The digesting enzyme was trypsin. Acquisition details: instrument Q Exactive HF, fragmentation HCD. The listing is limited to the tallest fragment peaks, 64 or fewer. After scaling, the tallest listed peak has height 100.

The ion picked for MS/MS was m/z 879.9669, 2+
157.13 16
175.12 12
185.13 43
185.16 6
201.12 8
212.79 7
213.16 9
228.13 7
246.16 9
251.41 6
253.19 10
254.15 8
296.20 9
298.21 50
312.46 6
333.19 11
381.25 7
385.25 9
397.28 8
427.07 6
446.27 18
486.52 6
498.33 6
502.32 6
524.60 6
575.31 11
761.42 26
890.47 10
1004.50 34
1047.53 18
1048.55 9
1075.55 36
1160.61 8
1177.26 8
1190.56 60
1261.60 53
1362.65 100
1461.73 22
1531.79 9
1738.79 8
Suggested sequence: ALIVTADANESVELSAR
Conf.: high
Elemental formula: C74H127N21O28
Backbone bonds with an ion: 14 of 16
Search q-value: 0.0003
Measured neutral mass: 1757.919 Da
Order not fixed by the main ion series: A1-L2, S11-V12
Identified fragments:
ion	m/z
y1	175.12
y2	246.16
y3	333.19
y4	446.27
y5	575.31
y7	761.42
y8	890.47
y9	1004.50
y10	1075.55
y11	1190.56
y12	1261.60
y13	1362.65
y14	1461.73
b2	185.13
b3	298.21
b4	397.28
b5	498.33
a2	157.13
internal IV-CO	185.16
internal VT	201.12
internal IV	213.16
internal IVTA	385.25